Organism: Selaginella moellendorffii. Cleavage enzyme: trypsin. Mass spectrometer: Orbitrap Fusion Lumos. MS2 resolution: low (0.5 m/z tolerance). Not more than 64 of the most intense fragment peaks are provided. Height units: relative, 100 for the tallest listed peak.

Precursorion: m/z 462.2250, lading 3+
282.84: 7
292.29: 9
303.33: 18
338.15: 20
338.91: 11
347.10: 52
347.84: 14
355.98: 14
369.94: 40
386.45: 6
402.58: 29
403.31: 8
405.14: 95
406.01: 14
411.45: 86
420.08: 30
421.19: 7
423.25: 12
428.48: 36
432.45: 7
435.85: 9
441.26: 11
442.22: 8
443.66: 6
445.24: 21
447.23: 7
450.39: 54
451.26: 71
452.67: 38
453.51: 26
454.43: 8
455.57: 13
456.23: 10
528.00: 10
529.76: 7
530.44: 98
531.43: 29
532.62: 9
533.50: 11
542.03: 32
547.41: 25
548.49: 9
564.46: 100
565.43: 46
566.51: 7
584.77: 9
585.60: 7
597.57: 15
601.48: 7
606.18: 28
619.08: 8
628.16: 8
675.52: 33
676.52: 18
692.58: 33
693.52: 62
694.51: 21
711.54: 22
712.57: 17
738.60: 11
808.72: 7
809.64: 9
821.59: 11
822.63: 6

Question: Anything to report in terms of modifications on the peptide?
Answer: No, nothing to report.

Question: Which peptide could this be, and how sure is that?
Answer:
* KNDTAYQNFQR: very strong, 99%

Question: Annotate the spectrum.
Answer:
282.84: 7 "y4^2+"
292.29: 9 "n/a"
303.33: 18 "y2"
338.15: 20 "n/a"
338.91: 11 "n/a"
347.10: 52 "y5^2+"
347.84: 14 "n/a"
355.98: 14 "n/a"
369.94: 40 "n/a"
386.45: 6 "n/a"
402.58: 29 "n/a"
403.31: 8 "n/a"
405.14: 95 "n/a"
406.01: 14 "n/a"
411.45: 86 "b7^2+"
420.08: 30 "n/a"
421.19: 7 "n/a"
423.25: 12 "n/a"
428.48: 36 "y6^2+"
432.45: 7 "y3-H2O"
435.85: 9 "n/a"
441.26: 11 "n/a"
442.22: 8 "n/a"
443.66: 6 "n/a"
445.24: 21 "n/a"
447.23: 7 "n/a"
450.39: 54 "y3"
451.26: 71 "n/a"
452.67: 38 "n/a"
453.51: 26 "n/a"
454.43: 8 "n/a"
455.57: 13 "n/a"
456.23: 10 "n/a"
528.00: 10 "n/a"
529.76: 7 "n/a"
530.44: 98 "b5"
531.43: 29 "b5 isotope"
532.62: 9 "n/a"
533.50: 11 "n/a"
542.03: 32 "b9^2+"
547.41: 25 "y4-NH3"
548.49: 9 "y4-NH3 isotope"
564.46: 100 "y4"
565.43: 46 "y4 isotope"
566.51: 7 "n/a"
584.77: 9 "n/a"
585.60: 7 "n/a"
597.57: 15 "n/a"
601.48: 7 "n/a"
606.18: 28 "b10^2+"
619.08: 8 "n/a"
628.16: 8 "n/a"
675.52: 33 "n/a"
676.52: 18 "n/a"
692.58: 33 "y5"
693.52: 62 "b6"
694.51: 21 "b6 isotope"
711.54: 22 "n/a"
712.57: 17 "n/a"
738.60: 11 "n/a"
808.72: 7 "n/a"
809.64: 9 "n/a"
821.59: 11 "b7"
822.63: 6 "b7 isotope"

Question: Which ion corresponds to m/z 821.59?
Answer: That's b7 at m/z 821.59, in other words the first 7 residues (KNDTAYQ), charge 1+.

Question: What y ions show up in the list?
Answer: y2, y3, y4, y5 and y6.

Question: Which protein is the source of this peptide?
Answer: pyruvate decarboxylase (SELMODRAFT_160305, D8T1Z8), residues 347 to 357.